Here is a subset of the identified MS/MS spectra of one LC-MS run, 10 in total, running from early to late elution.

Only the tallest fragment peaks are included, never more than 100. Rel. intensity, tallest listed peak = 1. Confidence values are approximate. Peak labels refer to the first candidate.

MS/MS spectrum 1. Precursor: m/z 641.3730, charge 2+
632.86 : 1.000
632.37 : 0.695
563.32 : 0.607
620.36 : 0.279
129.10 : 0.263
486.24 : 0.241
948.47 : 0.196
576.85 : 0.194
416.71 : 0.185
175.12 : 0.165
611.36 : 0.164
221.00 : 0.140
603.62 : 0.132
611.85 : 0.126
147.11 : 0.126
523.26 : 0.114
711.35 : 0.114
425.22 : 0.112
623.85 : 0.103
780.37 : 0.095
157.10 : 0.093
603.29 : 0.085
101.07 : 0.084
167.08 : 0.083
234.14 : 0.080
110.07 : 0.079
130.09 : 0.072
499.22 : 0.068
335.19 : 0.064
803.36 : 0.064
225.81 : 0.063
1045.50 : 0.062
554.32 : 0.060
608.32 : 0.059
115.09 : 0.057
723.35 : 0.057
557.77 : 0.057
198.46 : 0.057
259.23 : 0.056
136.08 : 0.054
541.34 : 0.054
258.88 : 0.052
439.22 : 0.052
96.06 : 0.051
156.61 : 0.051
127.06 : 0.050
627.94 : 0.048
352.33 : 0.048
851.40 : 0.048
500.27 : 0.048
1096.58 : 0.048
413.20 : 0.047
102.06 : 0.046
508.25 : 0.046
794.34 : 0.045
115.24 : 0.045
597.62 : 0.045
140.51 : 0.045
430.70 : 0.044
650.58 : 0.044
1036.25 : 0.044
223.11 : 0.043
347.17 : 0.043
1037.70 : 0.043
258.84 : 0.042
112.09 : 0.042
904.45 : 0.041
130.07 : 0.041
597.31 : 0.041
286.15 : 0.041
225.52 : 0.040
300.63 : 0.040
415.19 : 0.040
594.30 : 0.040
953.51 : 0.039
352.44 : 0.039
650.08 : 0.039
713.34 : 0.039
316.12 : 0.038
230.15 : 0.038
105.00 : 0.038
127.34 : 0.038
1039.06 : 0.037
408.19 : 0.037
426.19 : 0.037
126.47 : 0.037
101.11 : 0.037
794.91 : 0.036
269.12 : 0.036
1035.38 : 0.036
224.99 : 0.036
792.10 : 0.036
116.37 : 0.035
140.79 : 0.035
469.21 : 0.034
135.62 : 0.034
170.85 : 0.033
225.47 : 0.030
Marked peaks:
- 102.06: a1
- 112.09: Imm-R-NH3
- 175.12: y1
- 269.12: b2-NH3
- 286.15: b2
- 415.19: b3
- 469.21: b4-NH3
- 486.24: b4
- 541.34: y5
- 554.32: b10++
- 576.85: y10++
- 632.37: precursor-H2O++
- 632.86: precursor-NH3++
Possible sequences:
1. EREAVRPGVLR	0.90
PTMs: none
Cleavages seen: 6 of 10
From protein: 2-aminoethanethiol dioxygenase (ADO, Q96SZ5)
Position in protein: 161-171
Protein's organism: Homo sapiens
Order not shown by the fragments: V5-R6, P7-L10

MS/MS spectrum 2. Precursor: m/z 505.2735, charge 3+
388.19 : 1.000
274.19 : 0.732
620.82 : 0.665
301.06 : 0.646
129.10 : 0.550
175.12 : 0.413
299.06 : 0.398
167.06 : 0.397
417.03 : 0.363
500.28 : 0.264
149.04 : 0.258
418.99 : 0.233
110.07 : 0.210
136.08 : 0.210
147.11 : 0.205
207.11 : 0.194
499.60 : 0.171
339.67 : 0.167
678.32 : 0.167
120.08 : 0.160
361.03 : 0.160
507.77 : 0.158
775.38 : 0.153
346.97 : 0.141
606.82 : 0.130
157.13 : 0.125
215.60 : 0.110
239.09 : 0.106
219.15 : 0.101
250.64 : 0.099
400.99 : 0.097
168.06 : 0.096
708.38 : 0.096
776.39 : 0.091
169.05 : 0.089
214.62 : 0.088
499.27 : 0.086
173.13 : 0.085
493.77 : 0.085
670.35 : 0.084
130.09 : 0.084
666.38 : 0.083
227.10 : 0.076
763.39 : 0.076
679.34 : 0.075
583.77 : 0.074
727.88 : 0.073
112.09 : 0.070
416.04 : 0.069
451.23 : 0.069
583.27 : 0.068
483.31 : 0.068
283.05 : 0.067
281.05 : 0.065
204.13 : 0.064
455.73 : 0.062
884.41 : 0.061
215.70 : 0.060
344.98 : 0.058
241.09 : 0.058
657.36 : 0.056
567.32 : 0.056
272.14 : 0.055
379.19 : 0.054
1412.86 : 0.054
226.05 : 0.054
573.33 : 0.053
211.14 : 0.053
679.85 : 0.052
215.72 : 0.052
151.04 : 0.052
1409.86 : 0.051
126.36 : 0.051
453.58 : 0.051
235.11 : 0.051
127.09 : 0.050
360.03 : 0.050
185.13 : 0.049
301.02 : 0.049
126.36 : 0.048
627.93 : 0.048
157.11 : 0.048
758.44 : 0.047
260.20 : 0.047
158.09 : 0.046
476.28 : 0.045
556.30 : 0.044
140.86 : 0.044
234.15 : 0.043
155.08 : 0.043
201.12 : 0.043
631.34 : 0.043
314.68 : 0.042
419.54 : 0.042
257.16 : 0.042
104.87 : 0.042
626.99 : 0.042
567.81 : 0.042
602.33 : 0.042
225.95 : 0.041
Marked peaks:
- 112.09: Imm-R-NH3
- 157.11: y1-H2O
- 158.09: y1-NH3
- 175.12: y1
- 214.62: b3++
- 250.64: y4++
- 257.16: y2-NH3
- 272.14: b2
- 274.19: y2
- 451.23: b8++
- 499.27: precursor-H2O+++
- 499.60: precursor-NH3+++
- 500.28: y4
- 507.77: b9++
- 620.82: b11++
- 670.35: b12++
- 884.41: b8-NH3
Possible sequences:
1. RDRVEASSLPEVR	0.99
PTMs: none
Cleavages seen: 6 of 12
From protein: La-related protein 7 (LARP7, Q4G0J3)
Position in protein: 279-291
Protein's organism: Homo sapiens
Order not shown by the fragments: R1-D2, V4-S8, P10-E11

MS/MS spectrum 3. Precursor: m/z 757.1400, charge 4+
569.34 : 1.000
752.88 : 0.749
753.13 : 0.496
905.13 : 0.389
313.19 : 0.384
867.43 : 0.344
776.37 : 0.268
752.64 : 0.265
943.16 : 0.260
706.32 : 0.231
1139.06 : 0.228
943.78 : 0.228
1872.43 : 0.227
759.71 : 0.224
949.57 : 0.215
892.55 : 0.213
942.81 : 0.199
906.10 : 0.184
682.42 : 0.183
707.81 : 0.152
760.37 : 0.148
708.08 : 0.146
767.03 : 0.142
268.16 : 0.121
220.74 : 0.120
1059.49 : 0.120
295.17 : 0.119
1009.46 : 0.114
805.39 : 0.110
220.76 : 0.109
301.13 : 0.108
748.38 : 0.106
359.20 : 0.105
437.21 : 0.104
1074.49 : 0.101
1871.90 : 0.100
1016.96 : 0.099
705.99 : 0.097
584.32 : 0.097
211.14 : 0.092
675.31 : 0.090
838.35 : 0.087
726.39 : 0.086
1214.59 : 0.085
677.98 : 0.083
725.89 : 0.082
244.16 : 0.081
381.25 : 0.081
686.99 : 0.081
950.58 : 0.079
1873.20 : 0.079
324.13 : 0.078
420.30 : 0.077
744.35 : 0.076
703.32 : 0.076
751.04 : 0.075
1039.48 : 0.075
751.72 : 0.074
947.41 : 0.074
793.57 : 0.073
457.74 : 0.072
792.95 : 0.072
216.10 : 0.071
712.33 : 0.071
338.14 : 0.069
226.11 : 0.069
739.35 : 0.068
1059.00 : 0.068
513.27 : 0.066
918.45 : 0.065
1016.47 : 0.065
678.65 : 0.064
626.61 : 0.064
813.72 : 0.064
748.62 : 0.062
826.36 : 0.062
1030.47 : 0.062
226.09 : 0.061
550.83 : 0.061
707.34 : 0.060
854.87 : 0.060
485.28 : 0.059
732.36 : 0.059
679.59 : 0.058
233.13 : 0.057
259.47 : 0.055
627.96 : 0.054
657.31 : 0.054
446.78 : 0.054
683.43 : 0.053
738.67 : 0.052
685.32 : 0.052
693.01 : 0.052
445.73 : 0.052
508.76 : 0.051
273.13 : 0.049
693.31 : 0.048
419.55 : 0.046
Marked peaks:
- 268.16: internal GPL
- 295.17: b3-H2O
- 313.19: b3
- 359.20: y3
- 381.25: internal GPLL
- 437.21: internal LGEH
- 446.78: y8++
- 569.34: y5
- 682.42: y6
- 725.89: y14++
- 726.39: y14++ isotope
- 732.36: b7-NH3
- 744.35: b21+++
- 752.64: precursor-H2O++++
- 752.88: precursor-NH3++++
- 753.13: precursor-NH3++++ isotope
- 759.71: y21+++
- 805.39: y22+++
- 867.43: y24+++
- 892.55: y8
- 905.13: y25+++
- 942.81: y26+++
- 949.57: y9
- 1030.47: b19-NH3++
- 1059.00: b20-NH3++
- 1139.06: y21++
Possible sequences:
1. QAILGEHPSSFRHDGYGSHGPLLPLPSR	0.90
PTMs: none
Cleavages seen: 12 of 27
From protein: Heterogeneous nuclear ribonucleoprotein L-like (HNRNPLL, Q8WVV9)
Position in protein: 276-303
Protein's organism: Homo sapiens
Order not shown by the fragments: Q1-A2, G5-E6, P8-D14, G15-H19, P24-L25, P26-R28

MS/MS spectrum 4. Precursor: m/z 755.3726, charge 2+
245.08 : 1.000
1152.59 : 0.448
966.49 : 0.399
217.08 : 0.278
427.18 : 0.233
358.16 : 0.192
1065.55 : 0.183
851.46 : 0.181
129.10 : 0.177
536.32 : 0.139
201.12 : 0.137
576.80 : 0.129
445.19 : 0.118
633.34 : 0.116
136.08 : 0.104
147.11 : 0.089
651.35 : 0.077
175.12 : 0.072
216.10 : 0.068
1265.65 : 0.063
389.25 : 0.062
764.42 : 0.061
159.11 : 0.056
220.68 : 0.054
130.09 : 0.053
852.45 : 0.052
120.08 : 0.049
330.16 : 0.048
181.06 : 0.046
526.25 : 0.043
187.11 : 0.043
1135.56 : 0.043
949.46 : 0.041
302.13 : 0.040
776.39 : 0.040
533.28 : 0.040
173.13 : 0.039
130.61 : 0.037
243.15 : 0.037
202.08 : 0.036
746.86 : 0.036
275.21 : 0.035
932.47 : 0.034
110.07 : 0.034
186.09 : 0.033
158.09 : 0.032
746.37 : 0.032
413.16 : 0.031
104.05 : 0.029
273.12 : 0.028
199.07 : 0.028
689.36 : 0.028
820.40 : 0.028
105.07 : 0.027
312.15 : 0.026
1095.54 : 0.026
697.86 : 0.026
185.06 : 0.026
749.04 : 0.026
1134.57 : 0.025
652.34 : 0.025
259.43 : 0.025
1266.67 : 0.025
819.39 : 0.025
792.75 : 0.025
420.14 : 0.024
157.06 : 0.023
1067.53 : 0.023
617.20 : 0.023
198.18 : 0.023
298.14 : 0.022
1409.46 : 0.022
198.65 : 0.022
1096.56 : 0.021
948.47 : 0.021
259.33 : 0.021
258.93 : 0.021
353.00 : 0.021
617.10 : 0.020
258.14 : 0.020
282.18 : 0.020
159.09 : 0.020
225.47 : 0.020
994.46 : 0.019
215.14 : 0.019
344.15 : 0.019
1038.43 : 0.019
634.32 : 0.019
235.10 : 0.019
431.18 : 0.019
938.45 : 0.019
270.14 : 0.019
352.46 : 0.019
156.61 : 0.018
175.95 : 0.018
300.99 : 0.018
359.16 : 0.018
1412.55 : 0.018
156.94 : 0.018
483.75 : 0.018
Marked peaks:
- 120.08: Imm-F
- 129.10: y1-H2O
- 130.09: y1-NH3
- 147.11: y1
- 159.11: internal SV-CO
- 173.13: internal IS-CO
- 187.11: internal SV
- 201.12: internal IS
- 217.08: a2
- 243.15: internal NK
- 245.08: b2
- 275.21: y2
- 302.13: internal SVD
- 330.16: a3
- 358.16: b3
- 389.25: y3
- 427.18: b4-H2O
- 431.18: internal DSLD
- 445.19: b4
- 483.75: y8++
- 526.25: b5-H2O
- 533.28: y9++
- 536.32: y4
- 576.80: y10++
- 633.34: y11++
- 634.32: y5-NH3
- 651.35: y5
- 697.86: y12++
- 746.37: precursor-H2O++
- 746.86: precursor-NH3++
- 764.42: y6
- 851.46: y7
- 948.47: y8-H2O
- 949.46: y8-NH3
- 966.49: y8
- 1065.55: y9
- 1134.57: y10-H2O
- 1135.56: y10-NH3
- 1152.59: y10
Possible sequences:
1. DEISVDSLDFNKK	0.99
PTMs: none
Cleavages seen: 12 of 12
Order not shown by the fragments: none

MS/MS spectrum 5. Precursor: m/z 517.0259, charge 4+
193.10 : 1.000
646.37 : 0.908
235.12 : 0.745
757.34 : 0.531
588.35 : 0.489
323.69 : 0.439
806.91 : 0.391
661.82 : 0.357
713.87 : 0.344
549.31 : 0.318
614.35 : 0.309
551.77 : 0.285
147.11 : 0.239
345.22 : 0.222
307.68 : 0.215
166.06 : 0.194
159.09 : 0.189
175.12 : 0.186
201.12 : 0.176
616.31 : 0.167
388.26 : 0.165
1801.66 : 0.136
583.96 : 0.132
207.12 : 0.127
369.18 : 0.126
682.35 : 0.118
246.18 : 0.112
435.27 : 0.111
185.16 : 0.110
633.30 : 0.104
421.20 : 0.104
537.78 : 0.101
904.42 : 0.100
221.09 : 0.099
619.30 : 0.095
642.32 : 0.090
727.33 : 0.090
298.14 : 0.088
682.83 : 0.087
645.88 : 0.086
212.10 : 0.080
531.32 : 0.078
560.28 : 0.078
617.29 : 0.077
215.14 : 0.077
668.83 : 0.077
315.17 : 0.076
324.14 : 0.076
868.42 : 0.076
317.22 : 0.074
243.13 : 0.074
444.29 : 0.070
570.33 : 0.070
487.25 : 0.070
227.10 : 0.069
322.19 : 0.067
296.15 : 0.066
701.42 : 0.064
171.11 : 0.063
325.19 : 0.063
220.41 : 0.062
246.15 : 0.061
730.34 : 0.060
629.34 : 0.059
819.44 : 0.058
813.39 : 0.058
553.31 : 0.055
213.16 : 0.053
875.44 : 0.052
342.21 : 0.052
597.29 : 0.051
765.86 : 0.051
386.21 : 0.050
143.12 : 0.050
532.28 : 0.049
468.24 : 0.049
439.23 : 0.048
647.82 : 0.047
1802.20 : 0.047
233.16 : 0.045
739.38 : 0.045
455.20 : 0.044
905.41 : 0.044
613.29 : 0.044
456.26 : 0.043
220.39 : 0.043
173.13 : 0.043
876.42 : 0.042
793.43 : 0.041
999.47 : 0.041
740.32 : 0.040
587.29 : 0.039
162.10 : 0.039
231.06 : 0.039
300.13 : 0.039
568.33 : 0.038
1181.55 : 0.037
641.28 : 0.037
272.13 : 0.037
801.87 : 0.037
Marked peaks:
- 159.09: Imm-W
- 175.12: y1
- 201.12: a2
- 246.15: y2
- 342.21: y7-H2O++
- 345.22: y3
- 444.29: y4
- 531.32: y5
- 570.33: y6-H2O
- 588.35: y6
- 633.30: b10++
- 682.83: b11++
- 701.42: y7
- 739.38: b12++
Possible sequences:
1. DIQQHKEEAWVIGSVVAR	0.90
PTMs: none
Cleavages seen: 8 of 17
From protein: Trifunctional purine biosynthetic protein adenosine-3 (GART, P22102)
Position in protein: 752-769
Protein's organism: Homo sapiens
Order not shown by the fragments: D1-W10
Probable co-eluting peptide: GYPHWPARIDEMPEAAVK (4+, m/z 517.51): y1 147.11, b2 221.09, y2 246.18, y3 317.22, b4 455.20, y6 614.35, b5 641.28

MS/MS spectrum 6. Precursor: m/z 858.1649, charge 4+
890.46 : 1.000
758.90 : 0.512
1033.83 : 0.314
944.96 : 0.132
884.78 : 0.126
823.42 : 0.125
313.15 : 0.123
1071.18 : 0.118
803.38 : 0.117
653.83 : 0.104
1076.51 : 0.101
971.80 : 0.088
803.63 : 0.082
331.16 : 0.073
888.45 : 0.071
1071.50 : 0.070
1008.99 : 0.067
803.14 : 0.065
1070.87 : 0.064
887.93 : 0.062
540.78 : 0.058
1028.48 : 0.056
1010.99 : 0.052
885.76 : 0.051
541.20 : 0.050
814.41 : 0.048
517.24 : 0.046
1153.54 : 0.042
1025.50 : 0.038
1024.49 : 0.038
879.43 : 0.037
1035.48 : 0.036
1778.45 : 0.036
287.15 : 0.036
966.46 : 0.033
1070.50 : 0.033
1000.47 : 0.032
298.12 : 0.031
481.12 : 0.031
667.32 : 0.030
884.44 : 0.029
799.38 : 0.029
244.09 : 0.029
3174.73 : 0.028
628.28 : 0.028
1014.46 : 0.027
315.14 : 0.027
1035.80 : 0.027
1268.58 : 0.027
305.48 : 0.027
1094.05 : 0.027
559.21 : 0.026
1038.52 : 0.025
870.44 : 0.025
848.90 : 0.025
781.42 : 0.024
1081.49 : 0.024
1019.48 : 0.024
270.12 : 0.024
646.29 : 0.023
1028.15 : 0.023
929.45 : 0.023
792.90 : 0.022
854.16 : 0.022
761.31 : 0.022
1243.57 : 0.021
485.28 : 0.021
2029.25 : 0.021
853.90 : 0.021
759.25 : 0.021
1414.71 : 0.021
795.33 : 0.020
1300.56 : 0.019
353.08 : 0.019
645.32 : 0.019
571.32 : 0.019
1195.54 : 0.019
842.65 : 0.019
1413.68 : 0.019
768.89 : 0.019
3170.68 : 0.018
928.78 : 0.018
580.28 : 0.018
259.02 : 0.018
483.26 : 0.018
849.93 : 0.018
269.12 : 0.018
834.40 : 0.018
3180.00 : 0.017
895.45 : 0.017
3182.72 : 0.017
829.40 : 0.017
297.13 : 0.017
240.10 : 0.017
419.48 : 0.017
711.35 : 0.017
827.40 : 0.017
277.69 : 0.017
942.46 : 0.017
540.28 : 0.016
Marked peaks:
- 244.09: internal NE
- 287.15: internal QW-CO
- 313.15: b3-H2O
- 315.14: internal QW
- 331.16: b3
- 483.26: internal PRTQ
- 517.24: b4
- 540.78: y8++
- 559.21: internal QWED
- 628.28: b5-H2O
- 645.32: y10-NH3++
- 646.29: b5
- 653.83: y10++
- 758.90: y12++
- 761.31: b6
- 814.41: y13-H2O++
- 823.42: y13++
- 853.90: precursor-NH3++++
- 854.16: precursor-NH3++++ isotope
- 879.43: y14-NH3++
- 887.93: y14++
- 890.46: y22+++
- 928.78: y23+++
- 944.96: y15++
- 971.80: y24+++
- 1000.47: y16-NH3++
- 1008.99: y16++
- 1014.46: b8
- 1033.83: y25+++
- 1076.51: y26+++
- 1094.05: y18++
- 1195.54: b21-NH3++
- 1243.57: b10
- 1413.68: b12
Possible sequences:
1. TTQWEDPRTQGLQNEEPLPEGWEIRYTR	0.99
PTMs: none
Cleavages seen: 14 of 27
From protein: NEDD4-like E3 ubiquitin-protein ligase WWP1 (WWP1, Q9H0M0)
Position in protein: 481-508
Protein's organism: Homo sapiens
Order not shown by the fragments: P7-R8, T9-Q10, G11-L12, P17-L18, P19-E20, G21-R28

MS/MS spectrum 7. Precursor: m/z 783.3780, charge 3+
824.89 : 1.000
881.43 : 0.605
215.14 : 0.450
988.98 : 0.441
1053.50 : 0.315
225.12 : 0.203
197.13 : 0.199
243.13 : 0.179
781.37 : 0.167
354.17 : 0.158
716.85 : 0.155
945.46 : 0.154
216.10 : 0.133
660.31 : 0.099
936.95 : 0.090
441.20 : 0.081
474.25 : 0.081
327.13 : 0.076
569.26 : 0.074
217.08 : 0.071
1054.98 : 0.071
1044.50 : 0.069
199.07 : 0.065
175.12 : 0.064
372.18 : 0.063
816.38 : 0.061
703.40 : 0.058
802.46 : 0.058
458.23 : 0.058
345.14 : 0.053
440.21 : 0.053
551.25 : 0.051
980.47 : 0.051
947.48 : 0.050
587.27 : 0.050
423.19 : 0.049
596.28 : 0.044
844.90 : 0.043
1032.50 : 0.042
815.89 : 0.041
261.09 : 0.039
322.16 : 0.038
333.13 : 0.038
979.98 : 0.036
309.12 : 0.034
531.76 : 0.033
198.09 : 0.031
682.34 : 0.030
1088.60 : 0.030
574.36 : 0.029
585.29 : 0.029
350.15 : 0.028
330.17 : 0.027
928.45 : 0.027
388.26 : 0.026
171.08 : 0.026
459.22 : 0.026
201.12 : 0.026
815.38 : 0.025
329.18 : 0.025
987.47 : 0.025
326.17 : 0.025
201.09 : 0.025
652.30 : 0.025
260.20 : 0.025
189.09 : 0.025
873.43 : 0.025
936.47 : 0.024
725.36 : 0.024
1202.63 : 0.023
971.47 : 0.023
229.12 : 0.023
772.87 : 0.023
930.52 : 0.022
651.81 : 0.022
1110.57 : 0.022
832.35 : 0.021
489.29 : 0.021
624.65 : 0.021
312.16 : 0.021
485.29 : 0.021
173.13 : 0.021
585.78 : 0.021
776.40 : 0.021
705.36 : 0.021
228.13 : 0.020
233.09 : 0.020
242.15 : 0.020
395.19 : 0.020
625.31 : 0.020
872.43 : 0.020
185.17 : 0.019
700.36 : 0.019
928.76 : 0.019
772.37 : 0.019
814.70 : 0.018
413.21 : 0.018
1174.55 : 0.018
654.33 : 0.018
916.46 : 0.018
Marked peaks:
- 173.13: internal IS-CO
- 175.12: y1
- 189.09: internal ES-CO
- 198.09: internal SQ-H2O
- 199.07: internal ES-H2O
- 201.12: internal IS
- 215.14: a2
- 216.10: internal SQ
- 217.08: internal ES
- 225.12: b2-H2O
- 229.12: internal DL
- 242.15: internal QI
- 243.13: b2
- 312.16: internal LES-H2O
- 327.13: internal ESQ-H2O
- 329.18: internal SQI
- 330.17: internal LES
- 345.14: internal ESQ
- 354.17: b3-H2O
- 372.18: b3
- 441.20: b4-H2O
- 458.23: internal LESQ
- 474.25: y8++
- 489.29: y4
- 531.76: y9++
- 569.26: b5-H2O
- 587.27: b5
- 596.28: y10++
- 651.81: y11-NH3++
- 652.30: y11-NH3++ isotope
- 660.31: y11++
- 682.34: b6-H2O
- 700.36: b6
- 705.36: y6
- 716.85: y12++
- 772.37: y13-H2O++
- 772.87: y13-H2O++ isotope
- 781.37: y13++
- 815.89: y14-H2O++
- 816.38: y7-H2O
- 824.89: y14++
- 872.43: y15-H2O++
- 881.43: y15++
- 936.47: y16-H2O++
- 936.95: y16-NH3++
- 945.46: y16++
- 947.48: y8
- 979.98: y17-H2O++
- 980.47: y17-NH3++
- 988.98: y17++
- 1044.50: y9-H2O
- 1053.50: y18++
- 1174.55: y10-NH3
Possible sequences:
1. ELESQISELQEDLESERASR	0.99
PTMs: none
Cleavages seen: 14 of 19
From protein: Myosin-9 (MYH9, P35579)
Position in protein: 1108-1127
Protein's organism: Homo sapiens
Order not shown by the fragments: E1-L2, L13-E14, S15-E16, R17-S19

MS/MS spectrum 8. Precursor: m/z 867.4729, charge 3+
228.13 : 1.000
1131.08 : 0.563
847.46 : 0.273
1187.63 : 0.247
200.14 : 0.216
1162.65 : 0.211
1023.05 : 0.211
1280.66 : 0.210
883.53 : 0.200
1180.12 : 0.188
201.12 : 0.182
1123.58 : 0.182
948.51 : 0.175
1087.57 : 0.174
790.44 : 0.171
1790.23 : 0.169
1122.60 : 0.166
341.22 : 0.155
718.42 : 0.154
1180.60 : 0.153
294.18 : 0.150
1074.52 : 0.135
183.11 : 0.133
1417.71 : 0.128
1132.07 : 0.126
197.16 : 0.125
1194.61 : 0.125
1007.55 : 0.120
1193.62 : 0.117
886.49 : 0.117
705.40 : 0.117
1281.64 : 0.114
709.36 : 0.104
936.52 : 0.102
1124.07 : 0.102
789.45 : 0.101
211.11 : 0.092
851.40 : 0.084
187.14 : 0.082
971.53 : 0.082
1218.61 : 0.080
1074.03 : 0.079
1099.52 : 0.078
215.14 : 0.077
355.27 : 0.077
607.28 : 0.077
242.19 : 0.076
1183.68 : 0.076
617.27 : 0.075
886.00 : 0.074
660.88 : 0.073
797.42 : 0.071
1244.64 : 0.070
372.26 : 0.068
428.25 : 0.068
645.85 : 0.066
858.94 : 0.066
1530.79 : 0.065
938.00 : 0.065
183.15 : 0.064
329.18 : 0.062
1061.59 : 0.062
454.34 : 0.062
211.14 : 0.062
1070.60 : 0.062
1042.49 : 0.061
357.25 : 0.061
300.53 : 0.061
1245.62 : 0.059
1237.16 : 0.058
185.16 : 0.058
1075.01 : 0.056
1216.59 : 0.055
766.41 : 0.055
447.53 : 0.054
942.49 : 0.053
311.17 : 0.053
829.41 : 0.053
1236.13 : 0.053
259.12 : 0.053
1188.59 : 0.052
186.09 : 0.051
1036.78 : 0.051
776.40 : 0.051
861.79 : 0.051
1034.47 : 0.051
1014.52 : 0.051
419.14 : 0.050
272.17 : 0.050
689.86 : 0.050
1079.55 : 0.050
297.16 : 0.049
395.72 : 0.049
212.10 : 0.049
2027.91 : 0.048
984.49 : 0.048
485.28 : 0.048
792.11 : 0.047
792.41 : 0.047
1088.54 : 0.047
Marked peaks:
- 242.19: b2
- 355.27: b3
- 419.14: internal DSSE
- 454.34: b4
- 660.88: b12++
- 709.36: y13++
- 718.42: y6
- 789.45: y7
- 797.42: b15++
- 861.79: precursor-NH3+++
- 936.52: y8
- 971.53: b9
- 1007.55: y9
- 1070.60: b10
- 1074.03: y20++
- 1122.60: y10
- 1123.58: y21++
- 1180.12: y22++
- 1183.68: b11
- 1193.62: y11
- 1280.66: y12
- 1417.71: y13
- 1530.79: y14
Possible sequences:
1. KIIVDSSEVVIHSADAFAPVAYLR	0.98
PTMs: none
Cleavages seen: 13 of 23
From protein: Diphthine--ammonia ligase (DPH6, Q7L8W6)
Position in protein: 218-241
Protein's organism: Homo sapiens
Order not shown by the fragments: K1-I2, D5-V9, P19-R24
Probable co-eluting peptide: INISEGNCPERIITLTGPTNAIFK (3+, m/z 867.79): b2 228.13, y2 294.18, b3 341.22, b4 428.25, y7 790.44, y8 847.46, y9 948.51, y10 1061.59, y11 1162.65

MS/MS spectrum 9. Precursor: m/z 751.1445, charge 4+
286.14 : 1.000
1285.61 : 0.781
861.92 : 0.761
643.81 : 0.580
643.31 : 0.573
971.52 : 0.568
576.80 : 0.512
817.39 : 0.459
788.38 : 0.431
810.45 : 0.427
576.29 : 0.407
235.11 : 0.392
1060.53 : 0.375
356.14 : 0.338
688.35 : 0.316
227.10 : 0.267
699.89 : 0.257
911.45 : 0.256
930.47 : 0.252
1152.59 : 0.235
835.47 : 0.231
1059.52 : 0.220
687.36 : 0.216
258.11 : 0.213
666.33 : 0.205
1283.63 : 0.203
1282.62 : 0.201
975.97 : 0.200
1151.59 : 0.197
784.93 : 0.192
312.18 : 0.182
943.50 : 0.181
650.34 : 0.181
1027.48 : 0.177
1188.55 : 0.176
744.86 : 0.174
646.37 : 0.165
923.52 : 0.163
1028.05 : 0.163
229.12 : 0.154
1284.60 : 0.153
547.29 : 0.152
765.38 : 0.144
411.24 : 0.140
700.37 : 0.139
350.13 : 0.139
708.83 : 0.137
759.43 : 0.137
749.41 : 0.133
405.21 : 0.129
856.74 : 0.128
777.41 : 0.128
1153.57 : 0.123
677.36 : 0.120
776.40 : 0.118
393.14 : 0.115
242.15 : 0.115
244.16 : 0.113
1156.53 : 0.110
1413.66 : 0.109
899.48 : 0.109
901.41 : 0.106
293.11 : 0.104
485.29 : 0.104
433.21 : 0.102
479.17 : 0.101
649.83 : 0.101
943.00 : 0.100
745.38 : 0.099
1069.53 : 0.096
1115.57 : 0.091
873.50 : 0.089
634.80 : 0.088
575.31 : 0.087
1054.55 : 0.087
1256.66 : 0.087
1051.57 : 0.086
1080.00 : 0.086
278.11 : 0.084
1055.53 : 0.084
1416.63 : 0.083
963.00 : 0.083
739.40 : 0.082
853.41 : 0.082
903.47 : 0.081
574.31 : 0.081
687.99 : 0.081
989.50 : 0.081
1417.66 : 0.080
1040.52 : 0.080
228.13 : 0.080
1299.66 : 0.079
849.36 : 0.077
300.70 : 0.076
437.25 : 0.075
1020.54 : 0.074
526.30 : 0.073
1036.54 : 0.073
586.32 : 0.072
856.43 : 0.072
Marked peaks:
- 526.30: b9++
- 547.29: y4
- 687.36: y12++
- 739.40: b6
- 744.86: y13++
- 788.38: y14++
- 810.45: b7
- 853.41: y15-NH3++
- 861.92: y15++
- 911.45: y16++
- 923.52: b8
- 975.97: y17++
- 1051.57: b9
- 1054.55: y9-NH3
Possible sequences:
1. LLHFVEAIQEVFSDNSTPLSNLSERR	0.90
PTMs: none
Cleavages seen: 10 of 25
From protein: Syntaxin-binding protein 4 (STXBP4, Q6ZWJ1)
Position in protein: 430-455
Protein's organism: Homo sapiens
Order not shown by the fragments: L1-E6, N15-L22, S23-R26

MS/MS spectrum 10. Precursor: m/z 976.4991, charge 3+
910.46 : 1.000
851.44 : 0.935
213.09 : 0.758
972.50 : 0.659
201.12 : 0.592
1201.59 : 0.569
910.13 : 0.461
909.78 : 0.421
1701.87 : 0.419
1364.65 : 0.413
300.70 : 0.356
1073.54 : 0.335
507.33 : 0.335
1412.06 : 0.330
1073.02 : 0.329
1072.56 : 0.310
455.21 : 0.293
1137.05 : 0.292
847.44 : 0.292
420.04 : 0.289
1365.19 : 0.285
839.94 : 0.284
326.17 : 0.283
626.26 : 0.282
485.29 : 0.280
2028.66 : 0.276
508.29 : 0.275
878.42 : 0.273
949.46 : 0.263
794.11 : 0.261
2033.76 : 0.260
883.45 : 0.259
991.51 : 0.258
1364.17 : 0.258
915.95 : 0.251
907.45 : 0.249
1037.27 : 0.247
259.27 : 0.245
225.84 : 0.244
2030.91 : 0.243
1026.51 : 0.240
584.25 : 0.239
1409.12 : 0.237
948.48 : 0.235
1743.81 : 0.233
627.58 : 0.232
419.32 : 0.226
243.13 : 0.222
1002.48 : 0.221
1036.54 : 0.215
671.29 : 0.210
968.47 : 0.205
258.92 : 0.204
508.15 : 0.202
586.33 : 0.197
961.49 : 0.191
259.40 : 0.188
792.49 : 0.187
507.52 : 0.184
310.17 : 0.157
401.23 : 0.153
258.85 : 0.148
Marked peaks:
- 201.12: b2
- 326.17: internal PDI
- 455.21: internal PDIE
- 584.25: internal PDIEE
- 851.44: y15++
- 878.42: y8
- 907.45: y16-NH3++
- 915.95: y16++
- 972.50: y17++
- 991.51: y9
- 1072.56: y19++
- 1201.59: y21++
- 1364.17: y24++
- 1701.87: y15
Possible sequences:
1. VTPDIEESLLEPENEKILDILGETCK	0.90
PTMs: none
Cleavages seen: 8 of 25
From protein: Scaffold attachment factor B2 (SAFB2, Q14151)
Position in protein: 200-225
Protein's organism: Homo sapiens
Order not shown by the fragments: V1-T2, P3-I5, S8-L9, P12-I17, D19-K26

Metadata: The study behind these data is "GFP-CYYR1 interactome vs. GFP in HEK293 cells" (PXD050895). This one is from Homo sapiens. Experimental condition: strain: HEK293; material: cell lysate; extract: GFP-Trap affinity pull-down. Digest: trypsin. How were the spectra acquired? On Q Exactive HF-X, using HCD.